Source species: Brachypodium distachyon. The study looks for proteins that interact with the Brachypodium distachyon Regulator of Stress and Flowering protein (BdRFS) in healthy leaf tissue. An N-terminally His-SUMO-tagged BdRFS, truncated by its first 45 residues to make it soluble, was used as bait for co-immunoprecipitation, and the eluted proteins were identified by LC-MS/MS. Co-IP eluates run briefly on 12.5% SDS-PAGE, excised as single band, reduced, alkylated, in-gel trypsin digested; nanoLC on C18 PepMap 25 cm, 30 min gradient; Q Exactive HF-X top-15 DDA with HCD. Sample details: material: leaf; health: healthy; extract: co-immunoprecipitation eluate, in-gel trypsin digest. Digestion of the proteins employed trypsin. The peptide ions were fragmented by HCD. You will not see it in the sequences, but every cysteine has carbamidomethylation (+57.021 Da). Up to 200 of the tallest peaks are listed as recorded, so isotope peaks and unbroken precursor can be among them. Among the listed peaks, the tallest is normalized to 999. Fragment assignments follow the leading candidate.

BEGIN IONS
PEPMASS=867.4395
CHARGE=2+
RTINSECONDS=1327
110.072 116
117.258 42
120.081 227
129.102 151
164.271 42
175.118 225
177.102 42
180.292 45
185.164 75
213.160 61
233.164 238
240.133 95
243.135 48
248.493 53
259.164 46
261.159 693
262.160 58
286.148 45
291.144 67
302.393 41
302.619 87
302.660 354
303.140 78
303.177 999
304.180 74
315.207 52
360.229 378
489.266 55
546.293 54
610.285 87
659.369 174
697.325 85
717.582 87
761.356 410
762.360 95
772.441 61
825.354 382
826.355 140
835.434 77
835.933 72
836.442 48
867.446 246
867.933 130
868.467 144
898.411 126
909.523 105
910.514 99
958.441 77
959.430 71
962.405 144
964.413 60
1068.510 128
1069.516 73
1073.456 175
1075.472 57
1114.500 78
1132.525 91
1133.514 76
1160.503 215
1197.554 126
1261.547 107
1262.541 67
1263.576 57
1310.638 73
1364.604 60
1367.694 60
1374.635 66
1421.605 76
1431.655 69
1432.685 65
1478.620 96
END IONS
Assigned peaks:
mz,ion
175.118,y1
303.177,y2
825.354,y6
962.405,y7
1132.525,y9
1261.547,y10
1374.635,y11
261.159,b2
360.229,b3
659.369,b6
909.523,b8
286.148,y2-NH3
761.356,y6-CH4SO
898.411,y7-CH4SO
1114.500,y9-H2O
1197.554,y10-CH4SO
1310.638,y11-CH4SO
1367.694,b12-CH4SO
233.164,a2
835.434,p-CH4SO²⁺
185.164,VI-CO internal
213.160,VI internal
243.135,IE internal
489.266,FVIE internal
110.072,imm. H
120.081,imm. F
304.180,y2+i
762.360,y6-CH4SO+i
826.355,y6+i
835.933,p-CH4SO²⁺+i
836.442,p-CH4SO²⁺+2i
1262.541,y10+i
Leading candidate: IFVIEGLHPM(ox)YDQR
Estimated confidence: 99%
Modifications: oxidation on M10 | Formula: C79H120N20O22S | Precursor mass error: +2.2 ppm | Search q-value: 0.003 | Measured neutral mass: 1732.864 Da